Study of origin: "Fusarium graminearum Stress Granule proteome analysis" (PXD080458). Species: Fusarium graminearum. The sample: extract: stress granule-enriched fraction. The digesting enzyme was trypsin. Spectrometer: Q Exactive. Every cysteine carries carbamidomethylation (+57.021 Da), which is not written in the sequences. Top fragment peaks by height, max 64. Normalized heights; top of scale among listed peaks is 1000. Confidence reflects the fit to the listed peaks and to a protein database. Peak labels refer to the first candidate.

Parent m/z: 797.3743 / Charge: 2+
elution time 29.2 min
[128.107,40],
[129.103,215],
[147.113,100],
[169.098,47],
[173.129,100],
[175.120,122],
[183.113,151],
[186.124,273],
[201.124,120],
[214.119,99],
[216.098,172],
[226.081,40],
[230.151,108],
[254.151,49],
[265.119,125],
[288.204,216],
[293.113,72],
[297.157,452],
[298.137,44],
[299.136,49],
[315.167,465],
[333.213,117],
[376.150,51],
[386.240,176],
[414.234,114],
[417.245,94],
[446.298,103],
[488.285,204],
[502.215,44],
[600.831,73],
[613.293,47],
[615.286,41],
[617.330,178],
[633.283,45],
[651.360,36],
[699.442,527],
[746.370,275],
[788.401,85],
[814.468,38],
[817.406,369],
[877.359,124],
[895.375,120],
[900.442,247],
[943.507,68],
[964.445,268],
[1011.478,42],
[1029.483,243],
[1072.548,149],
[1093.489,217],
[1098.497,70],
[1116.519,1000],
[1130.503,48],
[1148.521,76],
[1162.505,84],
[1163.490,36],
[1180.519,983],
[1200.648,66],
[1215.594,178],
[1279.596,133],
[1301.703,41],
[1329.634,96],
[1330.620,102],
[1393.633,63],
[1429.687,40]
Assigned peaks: {"y1 +R": 175.12, "y2 +L": 288.20, "y3 +E": 417.25, "y4 +A": 488.29, "y5 +E": 617.33, "y6 +E": 746.37, "y7 +A": 817.41, "y8 +M[Oxidation]": 964.45, "y9 +E": 1093.49, "y10 +S": 1180.52, "y11 +V": 1279.60, "y12 +N": 1393.63, "b2 +VT": 201.12, "b3 +N": 315.17, "b4 +V": 414.23, "y8-CH4SO": 900.44, "y9-CH4SO": 1029.48, "y10-CH4SO": 1116.52, "y10-H2O": 1162.51, "y10-NH3": 1163.49, "y11-CH4SO": 1215.59, "y12-CH4SO": 1329.63, "b2-H2O": 183.11, "b3-H2O": 297.16, "b3-NH3": 298.14, "b6-NH3": 613.29, "a2": 173.13, "a4": 386.24, "NV-CO internal": 186.12, "NV internal": 214.12, "TN internal": 216.10}
Hits: {"VTNVSEM[Oxidation]AEEAELR": 0.99}
Modified residues: oxidation on M7
Mass error: -0.7 ppm
Backbone bonds with an ion: 12 of 13
Protein: Eukaryotic translation initiation factor 3 subunit G (TIF35, A0A2H3HAH5)
Residues: 217-230
Organism: Gibberella zeae
Observed mass: 1592.734 Da
Apparently also in the isolation window: EYTKEEDPGVLSVK, 2+, precursor 797.40. Ions: y1 147.11, b2 293.11, y3 333.21, y4 446.30, y7 699.44, y8 814.47, b7 895.38, y9 943.51, b10 1148.52, y11 1200.65, y12 1301.70